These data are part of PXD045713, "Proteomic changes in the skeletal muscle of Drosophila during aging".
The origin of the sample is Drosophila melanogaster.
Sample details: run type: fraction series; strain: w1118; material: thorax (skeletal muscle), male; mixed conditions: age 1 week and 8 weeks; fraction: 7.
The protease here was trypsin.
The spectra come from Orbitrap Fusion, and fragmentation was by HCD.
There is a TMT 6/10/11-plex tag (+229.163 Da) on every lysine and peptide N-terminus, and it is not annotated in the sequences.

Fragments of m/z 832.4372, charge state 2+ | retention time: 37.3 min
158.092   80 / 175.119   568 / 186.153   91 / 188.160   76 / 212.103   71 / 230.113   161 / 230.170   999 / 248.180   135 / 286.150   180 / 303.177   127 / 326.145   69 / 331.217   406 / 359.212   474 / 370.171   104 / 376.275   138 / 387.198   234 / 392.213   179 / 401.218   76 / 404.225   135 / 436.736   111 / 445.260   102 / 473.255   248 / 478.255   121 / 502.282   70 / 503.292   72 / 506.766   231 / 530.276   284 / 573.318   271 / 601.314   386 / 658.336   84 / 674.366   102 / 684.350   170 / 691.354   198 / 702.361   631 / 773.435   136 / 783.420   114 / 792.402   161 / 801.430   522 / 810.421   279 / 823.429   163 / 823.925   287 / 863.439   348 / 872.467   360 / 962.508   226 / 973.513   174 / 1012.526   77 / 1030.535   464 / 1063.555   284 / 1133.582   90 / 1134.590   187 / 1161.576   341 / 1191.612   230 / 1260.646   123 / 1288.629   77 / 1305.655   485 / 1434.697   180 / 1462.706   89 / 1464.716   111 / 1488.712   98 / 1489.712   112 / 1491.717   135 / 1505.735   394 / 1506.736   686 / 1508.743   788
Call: ENGATVATGMVTQR (99%)
Modifications: only the fixed ones
Formula: C65[13C]4H119N20[15N]O24S
Bonds covered: 13 of 13
Observed mass: 1662.860 Da
Stretches of unproven order: none
Fragment matches: y1-NH3 158.092 | y1 175.119 | TQ-H2O internal 212.103 | TQ internal 230.113 | cleaved tag 230.170 | y2-NH3 286.150 | y2 303.177 | a1 331.217 | b1 359.212 | y3-NH3 387.198 | y3 404.225 | a2 445.260 | b2 473.255 | a3 502.282 | y4 503.292 | b3 530.276 | a4 573.318 | b4 601.314 | a5 674.366 | b5-H2O 684.350 | y6 691.354 | b5 702.361 | a6 773.435 | b6-H2O 783.420 | y7 792.402 | b6 801.430 | precursor-H2O 2+ 823.429 | precursor-NH3 2+ 823.925 | y8 863.439 | b7 872.467 | y9 962.508 | b8 973.513 | b9-H2O 1012.526 | b9 1030.535 | y10 1063.555 | a10 1133.582 | y11 1134.590 | b10 1161.576 | y12 1191.612 | b11 1260.646 | y13-NH3 1288.629 | y13 1305.655